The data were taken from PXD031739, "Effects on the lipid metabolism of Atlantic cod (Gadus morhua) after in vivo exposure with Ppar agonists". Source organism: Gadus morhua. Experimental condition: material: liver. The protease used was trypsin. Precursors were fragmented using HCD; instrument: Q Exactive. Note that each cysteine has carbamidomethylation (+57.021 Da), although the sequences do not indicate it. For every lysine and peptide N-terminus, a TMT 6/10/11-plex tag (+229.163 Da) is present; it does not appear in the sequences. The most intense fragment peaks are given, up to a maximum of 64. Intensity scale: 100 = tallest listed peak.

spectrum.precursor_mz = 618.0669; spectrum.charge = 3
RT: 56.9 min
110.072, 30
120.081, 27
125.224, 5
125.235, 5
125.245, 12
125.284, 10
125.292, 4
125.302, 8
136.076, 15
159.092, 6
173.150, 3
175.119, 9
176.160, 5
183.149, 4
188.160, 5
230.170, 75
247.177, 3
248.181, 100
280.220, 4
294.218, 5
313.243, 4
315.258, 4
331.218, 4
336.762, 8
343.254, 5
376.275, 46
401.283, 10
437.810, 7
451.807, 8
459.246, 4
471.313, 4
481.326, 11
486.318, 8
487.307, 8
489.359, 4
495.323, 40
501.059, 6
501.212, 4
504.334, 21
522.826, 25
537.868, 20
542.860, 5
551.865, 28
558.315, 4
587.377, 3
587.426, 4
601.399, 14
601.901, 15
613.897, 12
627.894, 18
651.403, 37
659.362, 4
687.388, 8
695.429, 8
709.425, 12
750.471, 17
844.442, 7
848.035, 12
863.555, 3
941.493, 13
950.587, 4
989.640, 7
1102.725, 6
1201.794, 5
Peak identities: 120.081 (F immonium), 230.170 (tag ion), 294.218 (b1++), 376.275 (y1+), 401.283 (b3++), 451.807 (b4++), 486.318 (b5-H2O++), 487.307 (y2-NH3+), 495.323 (b5++), 504.334 (y2+), 542.860 (b6-H2O++), 551.865 (b6++), 587.426 (b1+), 601.399 (b7++), 601.901 (b7++ M+1), 651.403 (y3+), 750.471 (y4+), 863.555 (y5+), 950.587 (y6+), 989.640 (b5+), 1102.725 (b6+), 1201.794 (b7+)
Top hit: KITTSLVFQK
Reliability: 0.99
Alternatives: none close
Chemical formula: C78[13C]12H153N16[15N]3O21 | Precursor mass error: -0.7 ppm | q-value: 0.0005 | Observed mass: 1851.179 Da | Order not fixed by the main ion series: I2-T3